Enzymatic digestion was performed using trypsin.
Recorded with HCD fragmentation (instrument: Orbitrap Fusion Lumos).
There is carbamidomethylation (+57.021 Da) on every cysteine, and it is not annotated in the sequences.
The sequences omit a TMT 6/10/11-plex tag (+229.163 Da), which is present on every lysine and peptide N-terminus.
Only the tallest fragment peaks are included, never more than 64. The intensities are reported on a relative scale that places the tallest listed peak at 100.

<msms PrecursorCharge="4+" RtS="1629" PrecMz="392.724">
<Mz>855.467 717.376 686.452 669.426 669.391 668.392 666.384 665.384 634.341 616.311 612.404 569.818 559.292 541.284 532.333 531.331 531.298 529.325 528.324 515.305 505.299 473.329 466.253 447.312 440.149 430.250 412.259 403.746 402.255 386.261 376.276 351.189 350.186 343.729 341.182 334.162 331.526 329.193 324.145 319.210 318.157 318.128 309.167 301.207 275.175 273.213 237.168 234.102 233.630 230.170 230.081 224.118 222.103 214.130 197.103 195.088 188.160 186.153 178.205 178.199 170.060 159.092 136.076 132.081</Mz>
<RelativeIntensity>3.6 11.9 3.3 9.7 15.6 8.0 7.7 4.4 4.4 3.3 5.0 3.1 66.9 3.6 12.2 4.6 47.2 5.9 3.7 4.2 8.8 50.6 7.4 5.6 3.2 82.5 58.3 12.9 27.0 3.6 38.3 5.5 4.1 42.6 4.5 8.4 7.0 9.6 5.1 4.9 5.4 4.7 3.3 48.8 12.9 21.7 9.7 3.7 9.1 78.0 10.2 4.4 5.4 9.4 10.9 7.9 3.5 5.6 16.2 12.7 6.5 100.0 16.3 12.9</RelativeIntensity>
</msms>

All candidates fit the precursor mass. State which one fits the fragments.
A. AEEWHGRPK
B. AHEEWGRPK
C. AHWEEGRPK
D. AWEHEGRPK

Option A, AEEWHGRPK.

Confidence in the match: 99%
Annotated peaks: 376.276 (y1), 473.329 (y2), 237.168 (y2^2), 686.452 (y4), 343.729 (y4^2), 412.259 (y5^2), 275.175 (y5^3), 505.299 (y6^2), 569.818 (y7^2), 634.341 (y8^2), 301.207 (b1), 430.250 (b2), 559.292 (b3), 612.404 (y3-17), 669.426 (y4-17), 403.746 (y5-17^2), 541.284 (b3-18), 273.213 (a1), 402.255 (a2), 531.298 (a3), 195.088 (internal-HG), 214.130 (internal-GR), 324.145 (internal-WH), 351.189 (internal-HGR), 159.092 (Imm-W), 230.170 (whole tag)